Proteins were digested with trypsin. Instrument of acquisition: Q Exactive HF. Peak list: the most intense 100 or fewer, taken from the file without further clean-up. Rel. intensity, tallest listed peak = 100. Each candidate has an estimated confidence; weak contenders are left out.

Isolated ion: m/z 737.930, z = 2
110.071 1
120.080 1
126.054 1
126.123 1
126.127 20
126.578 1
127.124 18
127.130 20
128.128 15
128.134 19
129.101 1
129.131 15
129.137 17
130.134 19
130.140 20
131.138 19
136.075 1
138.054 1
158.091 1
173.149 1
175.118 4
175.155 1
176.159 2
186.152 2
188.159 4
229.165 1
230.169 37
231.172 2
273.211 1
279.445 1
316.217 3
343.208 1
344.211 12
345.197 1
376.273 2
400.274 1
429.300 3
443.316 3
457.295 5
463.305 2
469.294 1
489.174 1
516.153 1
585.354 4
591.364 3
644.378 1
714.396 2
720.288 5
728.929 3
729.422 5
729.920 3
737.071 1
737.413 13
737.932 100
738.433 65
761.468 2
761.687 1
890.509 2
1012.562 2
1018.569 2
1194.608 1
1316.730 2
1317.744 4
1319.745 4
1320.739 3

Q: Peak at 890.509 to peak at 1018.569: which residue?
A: The peaks are 128.060 apart, matching glutamine (Q) with residue mass 128.059.

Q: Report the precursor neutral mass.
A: The calculation (m/z − 1.00728) × 2 returns 1473.845 Da.

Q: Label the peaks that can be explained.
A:
376.273,y1+ +K[TMT6plex]
463.305,y2+ +S
591.364,y3+ +Q
761.468,y5+ +GL
890.509,y6+ +E
1018.569,y7+ +Q
344.211,b1+ +[TMT6plex]-N
457.295,b2+ +L
585.354,b3+ +Q
714.396,b4+ +E
1012.562,b7+ +GLQ
316.217,a1+
429.300,a2+
728.929,p-H2O++
729.422,p-NH3++
737.932,p++
230.169,tag ion
126.123,reporter
126.127,reporter
127.124,reporter
127.130,reporter
128.128,reporter
128.134,reporter
129.131,reporter
129.137,reporter
130.134,reporter
130.140,reporter
131.138,reporter
231.172,tag ion isotope
729.920,p-NH3++ isotope
738.433,p++ isotope

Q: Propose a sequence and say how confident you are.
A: [TMT6plex]-NLQEGLQSK[TMT6plex] (prob. 0.99)

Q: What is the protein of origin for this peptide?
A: Protein TANC1 (Tanc1, Q0VGY8, Mus musculus), residues 1487 to 1495 (not unique: other genes encoding it, 1).

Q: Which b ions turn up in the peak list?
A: b1, b2, b3, b4 and b7.